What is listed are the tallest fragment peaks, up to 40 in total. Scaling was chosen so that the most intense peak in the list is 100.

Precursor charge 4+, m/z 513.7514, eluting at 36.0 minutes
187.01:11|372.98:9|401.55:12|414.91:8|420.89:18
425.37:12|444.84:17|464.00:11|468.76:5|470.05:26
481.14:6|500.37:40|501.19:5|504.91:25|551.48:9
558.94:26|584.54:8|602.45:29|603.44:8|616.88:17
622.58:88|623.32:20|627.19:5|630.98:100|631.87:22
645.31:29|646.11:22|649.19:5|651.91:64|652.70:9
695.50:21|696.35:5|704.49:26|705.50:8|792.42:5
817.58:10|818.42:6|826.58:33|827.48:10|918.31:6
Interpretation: VSDVDEFGSVEAQEEKKR (0.99)
PTMs: none; Molecular formula: C86H138N24O34; Matched intensity: 56%; Bonds covered: 10 of 17; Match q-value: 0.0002; Protein match: Methylcytosine dioxygenase TET2 (TET2, Q6N021); Location: 1423-1440; Species: Homo sapiens; Stretches of unproven order: D5-E6, V10-E11, Q13-R18
Peak annotations: y6 at 817.58 | y7++ +A at 444.84 | y9++ +VE at 558.94 | y10++ +S at 602.45 | y11++ +G at 630.98 | y12++ +F at 704.49 | y12+++ at 470.05 | y14++ +DE at 826.58 | y14+++ at 551.48 | y15+++ +V at 584.54 | y17+++ +SD at 651.91 | b2 +VS at 187.01 | b6 at 645.31 | b7 +F at 792.42 | b8++ +G at 425.37 | b9++ +S at 468.76 | y12-H2O++ at 695.50 | b9-H2O at 918.31 | y6 iso1 at 818.42

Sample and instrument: Digestion was done with trypsin. MS instrument: LTQ Orbitrap Elite | fragmentation: CID. Expect fragment mass errors of up to 0.5 m/z.